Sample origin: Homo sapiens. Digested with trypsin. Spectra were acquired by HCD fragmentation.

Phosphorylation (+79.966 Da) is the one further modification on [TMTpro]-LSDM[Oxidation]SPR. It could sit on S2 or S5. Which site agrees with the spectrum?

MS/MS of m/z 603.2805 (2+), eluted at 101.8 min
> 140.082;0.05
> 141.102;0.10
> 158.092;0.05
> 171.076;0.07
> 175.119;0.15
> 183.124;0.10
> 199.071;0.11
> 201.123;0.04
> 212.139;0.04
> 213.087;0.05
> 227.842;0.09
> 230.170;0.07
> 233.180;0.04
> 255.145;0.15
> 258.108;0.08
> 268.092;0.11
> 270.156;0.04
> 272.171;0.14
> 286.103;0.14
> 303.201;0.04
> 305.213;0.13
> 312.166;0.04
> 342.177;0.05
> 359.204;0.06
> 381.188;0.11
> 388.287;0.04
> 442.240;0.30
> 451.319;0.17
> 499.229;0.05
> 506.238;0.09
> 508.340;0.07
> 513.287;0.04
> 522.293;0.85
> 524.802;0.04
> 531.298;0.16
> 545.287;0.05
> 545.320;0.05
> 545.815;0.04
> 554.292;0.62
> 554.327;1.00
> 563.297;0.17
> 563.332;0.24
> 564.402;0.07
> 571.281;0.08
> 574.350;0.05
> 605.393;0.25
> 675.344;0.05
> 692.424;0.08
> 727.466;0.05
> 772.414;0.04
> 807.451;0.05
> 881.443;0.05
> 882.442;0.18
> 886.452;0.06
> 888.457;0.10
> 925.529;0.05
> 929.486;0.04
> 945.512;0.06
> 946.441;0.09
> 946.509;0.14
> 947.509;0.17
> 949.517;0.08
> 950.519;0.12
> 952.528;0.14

Looking at y3 at 359.204 and y4 at 506.238, the match is with S2, not with S5. The answer is S2, corresponding to [TMTpro]-LS[Phospho]DM[Oxidation]SPR.

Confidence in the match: 99%
Fragment matches:
175.119	y1
272.171	y2
359.204	y3
506.238	y4
158.092	y1-NH3
255.145	y2-NH3
342.177	y3-NH3
442.240	y4-CH4SO
554.292	p-H3PO4++
571.281	p-CH4SO++
305.213	whole tag